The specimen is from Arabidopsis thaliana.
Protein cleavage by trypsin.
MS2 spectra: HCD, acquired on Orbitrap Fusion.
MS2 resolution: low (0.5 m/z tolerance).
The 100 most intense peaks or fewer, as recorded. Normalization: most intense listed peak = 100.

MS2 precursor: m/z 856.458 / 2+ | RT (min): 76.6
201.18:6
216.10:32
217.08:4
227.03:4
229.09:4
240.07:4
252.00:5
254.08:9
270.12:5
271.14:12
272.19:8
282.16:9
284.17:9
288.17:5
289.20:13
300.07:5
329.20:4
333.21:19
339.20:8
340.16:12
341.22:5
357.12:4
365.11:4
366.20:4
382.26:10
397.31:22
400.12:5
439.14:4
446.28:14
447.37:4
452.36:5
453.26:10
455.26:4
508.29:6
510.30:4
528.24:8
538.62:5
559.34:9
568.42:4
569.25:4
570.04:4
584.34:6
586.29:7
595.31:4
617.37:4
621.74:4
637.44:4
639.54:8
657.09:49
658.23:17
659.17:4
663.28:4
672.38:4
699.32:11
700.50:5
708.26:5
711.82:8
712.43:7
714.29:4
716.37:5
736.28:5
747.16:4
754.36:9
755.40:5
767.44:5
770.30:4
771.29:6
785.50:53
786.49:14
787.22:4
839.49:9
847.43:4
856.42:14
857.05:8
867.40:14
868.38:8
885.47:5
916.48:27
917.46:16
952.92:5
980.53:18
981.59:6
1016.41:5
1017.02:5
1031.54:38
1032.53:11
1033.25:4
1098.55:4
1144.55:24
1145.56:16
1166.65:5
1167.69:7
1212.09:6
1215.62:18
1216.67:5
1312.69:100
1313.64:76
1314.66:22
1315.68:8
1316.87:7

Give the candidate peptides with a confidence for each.
AISQPALDMPELLWK - 0.99

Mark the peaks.
254.08 [b3-H2O]; 272.19 [b3]; 333.21 [y2]; 382.26 [b4-H2O]; 400.12 [b4]; 446.28 [y3]; 447.37 [y3 isotope]; 559.34 [y4]; 568.42 [b6]; 657.09 [y11^2+]; 663.28 [b7-H2O]; 767.44 [y6-H2O]; 785.50 [y6]; 786.49 [y6 isotope]; 916.48 [y7]; 917.46 [y7 isotope]; 1031.54 [y8]; 1032.53 [y8 isotope]; 1144.55 [y9]; 1145.56 [y9 isotope]; 1215.62 [y10]; 1216.67 [y10 isotope]; 1312.69 [y11]; 1313.64 [y11 isotope]